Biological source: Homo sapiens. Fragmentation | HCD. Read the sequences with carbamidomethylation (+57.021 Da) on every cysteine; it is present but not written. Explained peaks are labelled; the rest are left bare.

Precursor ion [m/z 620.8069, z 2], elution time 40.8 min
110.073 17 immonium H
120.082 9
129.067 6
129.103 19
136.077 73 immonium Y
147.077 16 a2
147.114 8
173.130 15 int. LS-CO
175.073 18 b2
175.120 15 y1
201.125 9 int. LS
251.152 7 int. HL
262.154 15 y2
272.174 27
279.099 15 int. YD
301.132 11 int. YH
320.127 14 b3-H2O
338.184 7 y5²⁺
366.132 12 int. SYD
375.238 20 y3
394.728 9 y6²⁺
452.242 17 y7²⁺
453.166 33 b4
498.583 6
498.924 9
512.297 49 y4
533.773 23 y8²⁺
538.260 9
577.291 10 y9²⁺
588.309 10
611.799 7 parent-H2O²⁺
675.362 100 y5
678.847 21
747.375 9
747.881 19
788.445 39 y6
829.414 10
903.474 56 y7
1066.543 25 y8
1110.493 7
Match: SSYDIYHLSR, probability 0.99
Monoisotopic mass: 1239.5884 Da
Source protein: Killer cell immunoglobulin-like receptor 3DL2 (KIR3DL2, P43630)
Taxon: Homo sapiens
Precursor neutral mass: 1239.599 Da
Order taken from the database: none